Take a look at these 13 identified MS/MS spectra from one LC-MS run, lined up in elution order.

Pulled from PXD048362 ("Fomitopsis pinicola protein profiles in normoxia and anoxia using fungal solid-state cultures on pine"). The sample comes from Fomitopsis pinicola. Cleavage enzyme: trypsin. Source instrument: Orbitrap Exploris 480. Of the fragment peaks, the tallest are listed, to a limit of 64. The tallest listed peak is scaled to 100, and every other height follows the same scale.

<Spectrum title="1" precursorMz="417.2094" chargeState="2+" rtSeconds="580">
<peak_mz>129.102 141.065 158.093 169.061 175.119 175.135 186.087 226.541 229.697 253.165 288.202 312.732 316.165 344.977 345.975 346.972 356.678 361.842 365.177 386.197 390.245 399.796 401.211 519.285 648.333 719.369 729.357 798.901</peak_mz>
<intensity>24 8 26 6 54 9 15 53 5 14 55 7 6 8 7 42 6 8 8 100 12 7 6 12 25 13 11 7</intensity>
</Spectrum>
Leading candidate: NAEESKR (firm, 98%)
Formula: C32H56N12O14
Precursor mass error: +0.4 ppm
Matched intensity: 29%
Cleavages seen: 5 of 6
Order taken from the database: S5-K6
Explained peaks:
y1 175.119
a2 158.093
y5 648.333
b2 186.087
y6 719.369
y3 390.245
y4 519.285
b2-NH3 169.061

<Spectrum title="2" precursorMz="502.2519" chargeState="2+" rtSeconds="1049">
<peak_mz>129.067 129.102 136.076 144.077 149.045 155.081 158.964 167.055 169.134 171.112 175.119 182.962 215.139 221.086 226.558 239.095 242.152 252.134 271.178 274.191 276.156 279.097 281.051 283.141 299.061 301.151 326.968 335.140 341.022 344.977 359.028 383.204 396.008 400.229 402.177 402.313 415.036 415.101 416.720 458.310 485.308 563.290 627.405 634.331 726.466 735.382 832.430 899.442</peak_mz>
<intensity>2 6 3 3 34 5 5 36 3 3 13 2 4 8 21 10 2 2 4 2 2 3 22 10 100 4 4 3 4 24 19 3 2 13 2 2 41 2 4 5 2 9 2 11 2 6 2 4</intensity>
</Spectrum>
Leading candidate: NGPTAYPGAR (good, 90%)
Formula: C43H66N14O14
Precursor mass error: +0.9 ppm
Matched intensity: 14%
Cleavages seen: 6 of 9
Order taken from the database: N1-G2, P7-A9
Explained peaks:
y1 175.119
y4 400.229
y6 634.331
y5 563.290
y7 735.382
y8 2+ 416.720
y4-NH3 383.204
a2 144.077
imm. Y 136.076
y8 832.430

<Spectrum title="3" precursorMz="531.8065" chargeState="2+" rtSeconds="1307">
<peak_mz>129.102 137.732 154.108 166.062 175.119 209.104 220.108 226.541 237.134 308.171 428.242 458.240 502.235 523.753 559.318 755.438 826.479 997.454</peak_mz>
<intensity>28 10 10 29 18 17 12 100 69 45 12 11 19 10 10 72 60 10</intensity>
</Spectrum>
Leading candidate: VHAPVPSSIR (good, 90%)
Formula: C47H79N15O13
Precursor mass error: +0.3 ppm
Matched intensity: 54%
Cleavages seen: 4 of 9
From protein: Cytochrome P450 (FOMPIDRAFT_1045390, S8EJM6)
Order taken from the database: V1-H2, P4-V5, P6-I9
Explained peaks:
y7 755.438
b2 237.134
y8 826.479
b3 308.171
y1 175.119
int(HA) 209.104
y5 559.318

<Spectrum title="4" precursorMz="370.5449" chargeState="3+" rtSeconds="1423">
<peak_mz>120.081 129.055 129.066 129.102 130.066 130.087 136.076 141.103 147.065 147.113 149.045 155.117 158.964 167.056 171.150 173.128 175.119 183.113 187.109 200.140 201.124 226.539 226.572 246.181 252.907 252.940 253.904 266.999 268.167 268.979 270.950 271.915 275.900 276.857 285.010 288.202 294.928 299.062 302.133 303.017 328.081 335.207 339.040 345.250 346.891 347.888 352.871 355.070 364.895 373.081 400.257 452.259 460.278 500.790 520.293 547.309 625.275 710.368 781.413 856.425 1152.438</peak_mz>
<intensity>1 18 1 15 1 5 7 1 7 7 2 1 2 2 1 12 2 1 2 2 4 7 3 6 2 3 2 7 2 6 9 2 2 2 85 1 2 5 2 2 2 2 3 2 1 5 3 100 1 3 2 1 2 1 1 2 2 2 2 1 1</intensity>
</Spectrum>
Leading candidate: SLKAYSDVVK (good, 90%)
Formula: C50H84N12O16
Precursor mass error: +0.0 ppm
Matched intensity: 18%
Cleavages seen: 8 of 9
From protein: Large ribosomal subunit protein uL4 C-terminal domain-containing protein (FOMPIDRAFT_1023167, S8EEW2)
Order taken from the database: S1-L2
Explained peaks:
y1-H2O 129.102
y3 2+ 173.128
y1 147.113
imm. Y 136.076
y2 246.181
y1-NH3 130.087
b2 201.124
y7 781.413
y5 547.309
b4 400.257
y4 460.278
y3 345.250
y6 710.368
b2-H2O 183.113

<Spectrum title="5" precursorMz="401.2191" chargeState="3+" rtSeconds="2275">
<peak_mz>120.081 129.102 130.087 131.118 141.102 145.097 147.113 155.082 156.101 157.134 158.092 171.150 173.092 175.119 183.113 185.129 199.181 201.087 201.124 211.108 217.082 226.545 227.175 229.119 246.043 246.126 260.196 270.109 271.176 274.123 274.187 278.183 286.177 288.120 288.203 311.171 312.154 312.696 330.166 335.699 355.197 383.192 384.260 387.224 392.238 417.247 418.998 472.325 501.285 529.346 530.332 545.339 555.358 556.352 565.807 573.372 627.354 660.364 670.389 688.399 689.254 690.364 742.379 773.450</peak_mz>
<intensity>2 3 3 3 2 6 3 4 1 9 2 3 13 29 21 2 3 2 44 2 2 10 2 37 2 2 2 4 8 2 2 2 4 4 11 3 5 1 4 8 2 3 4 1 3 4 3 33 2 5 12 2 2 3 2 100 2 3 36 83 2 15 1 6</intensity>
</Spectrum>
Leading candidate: AEDILDRELK (good, 90%)
Formula: C51H88N14O19
Precursor mass error: +0.4 ppm
Matched intensity: 8%
Cleavages seen: 7 of 9
Order taken from the database: D3-I4, R7-E8
Explained peaks:
a2 173.092
y6 773.450
a3 288.120
y1-H2O 129.102
y1-NH3 130.087
y1 147.113
y5 660.364
y8 2+ 501.285
b2 201.087
y2 260.196
y4 545.339
y9 2+ 565.807
y6 2+ 387.224

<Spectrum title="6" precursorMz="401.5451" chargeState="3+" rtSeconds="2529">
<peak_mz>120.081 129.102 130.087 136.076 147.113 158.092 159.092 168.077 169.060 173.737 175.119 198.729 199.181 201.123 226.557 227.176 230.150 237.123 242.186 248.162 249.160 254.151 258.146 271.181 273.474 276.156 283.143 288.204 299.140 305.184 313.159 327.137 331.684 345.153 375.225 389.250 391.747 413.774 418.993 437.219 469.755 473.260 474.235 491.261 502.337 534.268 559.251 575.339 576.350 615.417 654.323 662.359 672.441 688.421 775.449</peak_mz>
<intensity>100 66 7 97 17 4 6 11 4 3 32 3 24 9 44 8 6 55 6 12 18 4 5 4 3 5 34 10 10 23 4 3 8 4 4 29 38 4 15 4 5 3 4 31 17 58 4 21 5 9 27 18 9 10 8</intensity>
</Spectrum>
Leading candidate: TYYLKPFDR (firm, 99%)
Formula: C58H83N13O15
Precursor mass error: +0.3 ppm
Matched intensity: 42%
Cleavages seen: 6 of 8
Order taken from the database: T1-Y2, F7-D8
Explained peaks:
imm. F 120.081
imm. Y 136.076
y4 534.268
a2 237.123
y1 175.119
y5 662.359
int(YY-CO) 299.140
y5 2+ 331.684
y6 775.449
int(LK) 242.186
y7 2+ 469.755
y1-NH3 158.092
y3 437.219
int(YY) 327.137

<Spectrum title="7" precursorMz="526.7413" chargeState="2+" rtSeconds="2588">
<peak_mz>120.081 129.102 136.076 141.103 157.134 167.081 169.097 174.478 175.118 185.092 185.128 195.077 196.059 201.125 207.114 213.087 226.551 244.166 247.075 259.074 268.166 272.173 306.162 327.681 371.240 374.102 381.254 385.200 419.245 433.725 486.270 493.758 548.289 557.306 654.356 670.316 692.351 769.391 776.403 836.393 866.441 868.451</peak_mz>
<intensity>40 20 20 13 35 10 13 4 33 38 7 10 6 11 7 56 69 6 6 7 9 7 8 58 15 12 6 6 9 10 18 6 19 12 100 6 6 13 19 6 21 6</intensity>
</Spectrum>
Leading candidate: EM[Oxidation]DIELMR (good, 90%)
Formula: C42H73N11O16S2
Precursor mass error: +0.2 ppm
Matched intensity: 21%
Cleavages seen: 5 of 7
Order taken from the database: E1-M2, D3-I4
Explained peaks:
b2-CH4SO 213.087
y1 175.118
y6 776.403
y4 548.289
b3-H2O 374.102
y3 419.245
y2 306.162
b2-H2O 259.074
Apparently also in the isolation window: ALPDPADVPR, charge 2, m/z 525.78; its peaks: b2 185.128, y2 272.173, y3 371.240, y4 486.270, y5 557.306, y6 654.356, y7 769.391, y8 866.441

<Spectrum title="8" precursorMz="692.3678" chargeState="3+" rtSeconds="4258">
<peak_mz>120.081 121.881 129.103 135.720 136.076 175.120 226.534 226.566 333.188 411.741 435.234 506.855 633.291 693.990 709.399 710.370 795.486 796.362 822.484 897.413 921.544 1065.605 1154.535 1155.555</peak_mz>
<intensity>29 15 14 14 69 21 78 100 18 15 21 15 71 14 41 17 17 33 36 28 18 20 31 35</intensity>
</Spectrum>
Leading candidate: LRDIPNLVSGLTYGAGDASR (good, 90%)
Formula: C89H147N27O30
Precursor mass error: +0.4 ppm
Matched intensity: 52%
Cleavages seen: 9 of 19
Order taken from the database: L1-N6, S9-G10, G14-D17, A18-S19
Explained peaks:
y7 633.291
imm. Y 136.076
b6 709.399
b7 822.484
y8 796.362
y12 1154.535
y9 897.413
y1 175.120
b10 1065.605
b8 921.544
y3 333.188
b7 2+ 411.741

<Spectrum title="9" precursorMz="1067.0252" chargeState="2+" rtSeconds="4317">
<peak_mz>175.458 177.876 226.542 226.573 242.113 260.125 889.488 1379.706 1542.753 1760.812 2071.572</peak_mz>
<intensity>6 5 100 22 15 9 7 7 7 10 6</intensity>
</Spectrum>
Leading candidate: STAISMYFEVDKEDVSAIK (good, 90%)
Formula: C94H149N21O33S
Precursor mass error: +0.5 ppm
Matched intensity: 28%
Cleavages seen: 5 of 18
Order taken from the database: S1-A3, S5-M6, F8-D11, K12-K19
Explained peaks:
b3-H2O 242.113
y15 1760.812
b3 260.125
y8 889.488
y12 1379.706
y13 1542.753

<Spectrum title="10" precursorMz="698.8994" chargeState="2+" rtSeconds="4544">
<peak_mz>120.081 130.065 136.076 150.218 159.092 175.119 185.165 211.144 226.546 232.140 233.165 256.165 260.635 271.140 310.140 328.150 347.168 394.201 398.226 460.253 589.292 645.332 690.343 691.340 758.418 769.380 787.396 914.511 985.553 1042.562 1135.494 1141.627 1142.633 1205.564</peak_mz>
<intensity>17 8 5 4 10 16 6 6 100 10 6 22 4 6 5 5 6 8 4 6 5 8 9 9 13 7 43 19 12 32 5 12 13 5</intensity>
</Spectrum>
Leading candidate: AAIVGAGVLNALDGR (firm, 99%)
Formula: C60H105N19O19
Precursor mass error: +0.6 ppm
Matched intensity: 38%
Cleavages seen: 10 of 14
From protein: Lysophospholipase (FOMPIDRAFT_129424, S8FBG6)
Order taken from the database: A1-I3, G7-V8, N10-A11
Explained peaks:
y11 1042.562
b3 256.165
y9 914.511
y1 175.119
y12 iso1 1142.633
y7 758.418
y12 1141.627
y10 985.553
y2 232.140
y6 645.332
y4 460.253
y3 347.168

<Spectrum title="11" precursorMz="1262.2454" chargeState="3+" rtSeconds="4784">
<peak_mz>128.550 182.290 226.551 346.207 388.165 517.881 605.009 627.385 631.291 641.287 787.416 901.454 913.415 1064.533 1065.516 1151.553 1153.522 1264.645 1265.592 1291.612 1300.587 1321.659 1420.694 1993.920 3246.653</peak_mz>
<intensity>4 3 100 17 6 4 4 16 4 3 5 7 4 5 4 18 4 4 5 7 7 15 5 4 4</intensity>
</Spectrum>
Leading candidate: LC[Carbamidomethyl]NPSETSPTNVGLC[Carbamidomethyl]NNVYDEVGISYNC[Carbamidomethyl]PAIAQK (good, 90%)
Formula: C159H250N44O57S3
Precursor mass error: -0.9 ppm
Matched intensity: 39%
Cleavages seen: 10 of 33
From protein: Macrofage activating glycoprotein (FOMPIDRAFT_1022519, S8FPK8)
Order taken from the database: L1-N3, P4-V12, G13-V22, P29-I31, A32-K34
Explained peaks:
y10 1151.553
y3 346.207
y6 627.385
y12 1321.659
b12 1300.587
y8 901.454
b3 388.165
y9 1064.533
y7 787.416
y11 1264.645

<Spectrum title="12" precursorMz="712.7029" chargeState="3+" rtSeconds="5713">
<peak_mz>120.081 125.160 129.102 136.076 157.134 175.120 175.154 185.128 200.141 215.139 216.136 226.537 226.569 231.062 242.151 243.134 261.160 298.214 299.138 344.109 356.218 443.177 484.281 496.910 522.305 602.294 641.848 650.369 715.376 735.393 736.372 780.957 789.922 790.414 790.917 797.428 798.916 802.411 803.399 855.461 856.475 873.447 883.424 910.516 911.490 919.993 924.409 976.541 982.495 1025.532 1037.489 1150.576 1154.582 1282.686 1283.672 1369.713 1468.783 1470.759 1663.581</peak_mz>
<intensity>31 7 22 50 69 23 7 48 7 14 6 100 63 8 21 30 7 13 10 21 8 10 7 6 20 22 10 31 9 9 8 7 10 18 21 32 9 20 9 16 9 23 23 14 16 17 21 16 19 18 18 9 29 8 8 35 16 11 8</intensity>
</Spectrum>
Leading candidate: ESLHDLDNILLASLSPQDR (good, 90%)
Formula: C91H150N26O33
Precursor mass error: +0.5 ppm
Matched intensity: 12%
Cleavages seen: 8 of 18
From protein: Glycosyltransferase family 24 protein (FOMPIDRAFT_100935, S8DZ58)
Order taken from the database: E1-N8, S15-D18
Explained peaks:
y1 175.120
y8 873.447
y5 602.294
b8 924.409
y7 802.411
b9 1037.489
y6 715.376
b10 1150.576
Apparently also in the isolation window: ALLELQVSKEDLFQSFLR, charge 3, m/z 712.73; its peaks: b2 185.128, b3 298.214, y4 522.305, y5 650.369, y6 797.428, y7 910.516, y9 1154.582, y10 1282.686, y11 1369.713, y12 1468.783

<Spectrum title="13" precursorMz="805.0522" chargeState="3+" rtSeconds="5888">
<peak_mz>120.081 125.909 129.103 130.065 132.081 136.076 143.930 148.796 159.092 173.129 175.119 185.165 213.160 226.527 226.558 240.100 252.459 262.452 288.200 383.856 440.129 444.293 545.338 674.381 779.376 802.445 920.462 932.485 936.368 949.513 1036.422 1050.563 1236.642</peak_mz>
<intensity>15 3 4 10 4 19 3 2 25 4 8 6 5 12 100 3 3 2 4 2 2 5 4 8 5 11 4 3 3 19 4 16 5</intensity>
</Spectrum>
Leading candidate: SGNEQFASDVAAWTFQETGVLR (good, 90%)
Formula: C106H157N29O36
Precursor mass error: +0.1 ppm
Matched intensity: 39%
Cleavages seen: 10 of 21
From protein: Dolichyl-diphosphooligosaccharide--protein glycosyltransferase subunit WBP1 (FOMPIDRAFT_68212, S8ETT8)
Order taken from the database: S1-D9, V10-A12, G19-V20
Explained peaks:
imm. W 159.092
y8 949.513
y9 1050.563
imm. F 120.081
y7 802.445
y1 175.119
y6 674.381
y4 444.293
y10 1236.642
y2 288.200
y5 545.338
b9 936.368
y8-NH3 932.485